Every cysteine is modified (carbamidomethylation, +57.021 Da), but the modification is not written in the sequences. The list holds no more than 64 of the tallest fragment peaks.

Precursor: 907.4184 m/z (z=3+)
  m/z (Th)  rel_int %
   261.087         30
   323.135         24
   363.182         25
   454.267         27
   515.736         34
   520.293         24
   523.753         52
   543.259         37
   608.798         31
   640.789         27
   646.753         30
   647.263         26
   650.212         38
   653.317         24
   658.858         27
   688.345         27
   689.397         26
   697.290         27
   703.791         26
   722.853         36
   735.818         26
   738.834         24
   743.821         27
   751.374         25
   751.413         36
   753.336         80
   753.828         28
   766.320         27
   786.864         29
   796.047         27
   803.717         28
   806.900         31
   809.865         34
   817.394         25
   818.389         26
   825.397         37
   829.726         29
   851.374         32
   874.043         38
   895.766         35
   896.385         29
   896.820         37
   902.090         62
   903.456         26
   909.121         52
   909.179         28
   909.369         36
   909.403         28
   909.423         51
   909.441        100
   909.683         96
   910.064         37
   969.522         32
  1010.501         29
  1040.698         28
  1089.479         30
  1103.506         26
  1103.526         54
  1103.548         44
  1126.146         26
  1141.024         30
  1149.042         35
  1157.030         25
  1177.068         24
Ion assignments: 363.182 = y3, 523.753 = y9++, 543.259 = y10-H2O++, 608.798 = y11++, 688.345 = y6, 743.821 = b13-H2O++, 817.394 = y7, 1103.526 = y10
Likeliest peptide: DDSADYIPHDIYVIGTQEDPLSEK
Estimated probability: 0.90
Modifications: none
Formula: C119H178N28O45
Theoretical neutral mass: 2719.2501 Da
Precursor mass error: -6.1 ppm
Share of listed intensity explained: 13%
Bond coverage: 6 of 23
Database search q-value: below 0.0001
Protein match: Phosphatidylinositol 3,4,5-trisphosphate 5-phosphatase 1 (INPP5D, Q92835)
Protein positions: 436-459
Observed mass: 2719.233 Da
Order not shown by the fragments: D1-V13, T16-Q17, D19-L21, S22-K24

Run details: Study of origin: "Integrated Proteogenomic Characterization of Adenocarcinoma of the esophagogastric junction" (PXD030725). The sample was obtained from Homo sapiens. The sample: material: esophagogastric junction tissue. The digest was prepared with trypsin. The measurements were made on autoflex.